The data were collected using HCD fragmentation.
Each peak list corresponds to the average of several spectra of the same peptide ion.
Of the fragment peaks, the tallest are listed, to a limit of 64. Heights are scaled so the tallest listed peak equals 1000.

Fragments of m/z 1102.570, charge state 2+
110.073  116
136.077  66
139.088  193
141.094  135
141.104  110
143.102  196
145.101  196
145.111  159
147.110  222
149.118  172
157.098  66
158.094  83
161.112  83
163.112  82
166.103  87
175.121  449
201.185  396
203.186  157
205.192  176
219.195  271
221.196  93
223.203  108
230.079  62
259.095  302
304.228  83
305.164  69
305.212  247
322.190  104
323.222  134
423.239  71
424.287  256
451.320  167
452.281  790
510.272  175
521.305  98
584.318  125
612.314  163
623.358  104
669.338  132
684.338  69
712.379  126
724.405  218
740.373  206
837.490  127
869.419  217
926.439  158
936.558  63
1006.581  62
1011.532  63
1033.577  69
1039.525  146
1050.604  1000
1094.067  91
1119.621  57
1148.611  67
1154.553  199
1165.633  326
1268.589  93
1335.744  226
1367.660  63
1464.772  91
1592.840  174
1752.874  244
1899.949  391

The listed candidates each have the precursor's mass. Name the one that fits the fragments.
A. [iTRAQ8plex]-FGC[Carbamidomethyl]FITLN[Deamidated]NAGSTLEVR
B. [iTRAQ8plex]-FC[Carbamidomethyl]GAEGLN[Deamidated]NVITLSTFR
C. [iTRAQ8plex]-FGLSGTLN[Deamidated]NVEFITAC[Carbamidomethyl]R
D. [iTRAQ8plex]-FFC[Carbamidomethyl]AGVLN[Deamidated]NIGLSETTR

[iTRAQ8plex]-FC[Carbamidomethyl]GAEGLN[Deamidated]NVITLSTFR, choice B.

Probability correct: 0.99
Peak labels: y1-17 = 158.094; y1 = 175.121; N[Deamidated]N internal = 230.079; y2-17 = 305.164; cleaved tag = 305.212; y2 = 322.190; y3 = 423.239; a1 = 424.287; b1 = 452.281; y4 = 510.272; a2 = 584.318; b2 = 612.314; y5 = 623.358; b3 = 669.338; a4 = 712.379; y6 = 724.405; b4 = 740.373; y7 = 837.490; b5 = 869.419; b6 = 926.439; y8 = 936.558; a7 = 1011.532; y9-17 = 1033.577; b7 = 1039.525; y9 = 1050.604; prec-17^2+ = 1094.067; y10-17 = 1148.611; b8 = 1154.553; y10 = 1165.633; b9 = 1268.589; y12 = 1335.744; b10 = 1367.660; y13 = 1464.772; y15 = 1592.840; y16 = 1752.874